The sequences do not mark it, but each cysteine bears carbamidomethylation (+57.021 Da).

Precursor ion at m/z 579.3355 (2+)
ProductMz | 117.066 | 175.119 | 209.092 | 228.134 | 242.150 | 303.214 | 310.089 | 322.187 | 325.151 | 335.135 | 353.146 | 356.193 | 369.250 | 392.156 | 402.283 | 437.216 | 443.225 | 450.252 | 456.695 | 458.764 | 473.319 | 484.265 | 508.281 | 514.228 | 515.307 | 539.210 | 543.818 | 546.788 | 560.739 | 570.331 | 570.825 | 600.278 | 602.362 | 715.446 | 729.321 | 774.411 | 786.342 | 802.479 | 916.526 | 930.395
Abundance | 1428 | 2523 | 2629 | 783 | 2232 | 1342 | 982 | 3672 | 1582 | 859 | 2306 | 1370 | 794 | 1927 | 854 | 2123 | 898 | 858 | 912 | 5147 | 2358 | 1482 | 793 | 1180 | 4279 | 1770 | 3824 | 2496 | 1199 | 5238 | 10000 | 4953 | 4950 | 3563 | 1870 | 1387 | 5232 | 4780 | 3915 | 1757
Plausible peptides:
#1 AGLNSLEAVKR, probability 0.99
Modifications: none
Molecular formula: C49H88N16O16
Explained intensity: 58%
Cleavages seen: 10 of 10
Stretches of unproven order: none
Interpreted peaks: 175.119 y1 | 228.134 internal-LN | 242.150 b3 | 303.214 y2 | 356.193 b4 | 402.283 y3 | 443.225 b5 | 450.252 y8-NH3^2+ | 458.764 y8^2+ | 473.319 y4 | 515.307 y9^2+ | 543.818 y10^2+ | 570.331 p-H2O^2+ | 570.825 p-NH3^2+ | 602.362 y5 | 715.446 y6 | 802.479 y7 | 916.526 y8

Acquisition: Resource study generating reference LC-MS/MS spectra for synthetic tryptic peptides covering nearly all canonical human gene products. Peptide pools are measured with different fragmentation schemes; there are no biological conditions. Sample conditions: run type: standard. Spectra were acquired by HCD fragmentation. Origin: chemical peptide synthesis.